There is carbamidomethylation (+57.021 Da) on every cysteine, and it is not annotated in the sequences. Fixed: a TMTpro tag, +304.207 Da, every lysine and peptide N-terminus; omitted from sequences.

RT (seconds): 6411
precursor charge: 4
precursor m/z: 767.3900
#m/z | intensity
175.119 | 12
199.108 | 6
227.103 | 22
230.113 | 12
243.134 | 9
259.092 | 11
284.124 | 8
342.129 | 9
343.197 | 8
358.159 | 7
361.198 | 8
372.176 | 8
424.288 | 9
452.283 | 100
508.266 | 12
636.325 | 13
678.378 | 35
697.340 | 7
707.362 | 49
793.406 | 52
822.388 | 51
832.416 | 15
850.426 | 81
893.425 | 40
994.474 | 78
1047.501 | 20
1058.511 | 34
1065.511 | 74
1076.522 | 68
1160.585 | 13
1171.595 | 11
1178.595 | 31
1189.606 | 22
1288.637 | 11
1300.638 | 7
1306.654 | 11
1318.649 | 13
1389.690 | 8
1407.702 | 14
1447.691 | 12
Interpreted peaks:
175.12: y1 +R
361.20: y2 +W
508.27: y3 +F
636.33: y4 +Q
707.36: y5 +A
822.39: y6 +D
893.43: y7 +A
994.47: y8 +T
1065.51: y9 +A
1178.60: y10 +L
1306.65: y11 +Q
1407.70: y12 +T
452.28: b1 +F
678.38: b3 +PE
793.41: b4 +D
850.43: b5 +G
1076.52: b7 +PE
1189.61: b8 +L
1318.65: b9 +E
1447.69: b10 +E
1047.50: y9-H2O
1160.59: y10-H2O
1288.64: y11-H2O
1389.69: y12-H2O
832.42: b5-H2O
1058.51: b7-H2O
1171.60: b8-H2O
1300.64: b9-H2O
424.29: a1
199.11: PE-CO internal
227.10: PE internal
230.11: TQ internal
243.13: EL internal
259.09: EE internal
284.12: GPE internal
342.13: PED internal
343.20: LTQ internal
358.16: EEV internal
372.18: ELE internal
697.34: PELEEV internal
Top candidate: FPEDGPELEEVLTQLATADAQFWR
Estimated confidence: secure, 99%
Modifications: only the fixed ones
Calculated monoisotopic mass: 3065.5307 Da
Explained intensity: 100%
Bonds covered: 20 of 23
Measured neutral mass: 3065.531 Da

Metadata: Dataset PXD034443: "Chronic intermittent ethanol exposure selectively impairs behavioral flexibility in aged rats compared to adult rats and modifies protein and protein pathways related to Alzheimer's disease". This sample is of Rattus norvegicus origin. The sample: material: hippocampus; time: young adult (8 weeks old at start); tmt mix: ethanol gavage and water gavage rats; fraction: 24. enzyme=trypsin. Note that the instrument was Q Exactive HF.